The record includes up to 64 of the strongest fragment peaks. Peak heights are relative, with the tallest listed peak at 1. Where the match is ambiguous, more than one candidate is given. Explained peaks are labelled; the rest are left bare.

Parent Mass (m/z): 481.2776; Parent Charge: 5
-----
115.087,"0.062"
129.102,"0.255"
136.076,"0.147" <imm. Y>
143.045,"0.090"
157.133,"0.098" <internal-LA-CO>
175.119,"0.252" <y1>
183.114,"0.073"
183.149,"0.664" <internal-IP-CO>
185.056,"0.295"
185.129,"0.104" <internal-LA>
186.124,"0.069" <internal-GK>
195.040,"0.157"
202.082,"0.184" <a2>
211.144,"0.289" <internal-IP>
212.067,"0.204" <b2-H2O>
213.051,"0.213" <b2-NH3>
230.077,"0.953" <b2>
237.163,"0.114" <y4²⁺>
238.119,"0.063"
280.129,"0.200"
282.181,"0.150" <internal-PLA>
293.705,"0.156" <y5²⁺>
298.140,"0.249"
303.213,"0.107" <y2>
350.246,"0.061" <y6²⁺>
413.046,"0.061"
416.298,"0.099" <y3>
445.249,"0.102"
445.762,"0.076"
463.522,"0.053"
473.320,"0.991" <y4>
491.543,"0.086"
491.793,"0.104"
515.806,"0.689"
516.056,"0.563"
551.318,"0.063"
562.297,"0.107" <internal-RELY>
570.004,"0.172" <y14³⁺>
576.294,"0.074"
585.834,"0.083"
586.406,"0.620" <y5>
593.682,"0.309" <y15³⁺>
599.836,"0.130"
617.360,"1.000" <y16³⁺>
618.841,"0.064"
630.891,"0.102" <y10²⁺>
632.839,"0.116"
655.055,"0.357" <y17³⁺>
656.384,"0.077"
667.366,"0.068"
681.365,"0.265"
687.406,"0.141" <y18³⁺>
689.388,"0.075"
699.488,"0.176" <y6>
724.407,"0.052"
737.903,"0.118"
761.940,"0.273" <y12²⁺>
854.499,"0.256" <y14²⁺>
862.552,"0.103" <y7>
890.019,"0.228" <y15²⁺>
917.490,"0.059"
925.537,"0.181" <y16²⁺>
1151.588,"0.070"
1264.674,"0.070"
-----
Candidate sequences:
  DNIPLAAGKFDRELYLLGIKR	99%
Elemental formula: C110H180N30O30
Share of listed intensity explained: 66%
From protein: Phosphatidylinositol polyphosphate 5-phosphatase type IV (INPP5E, Q9NRR6)
Precursor neutral mass: 2401.352 Da

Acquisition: Taxonomy: Homo sapiens. The digestion used trypsin. Fragmentation type: HCD.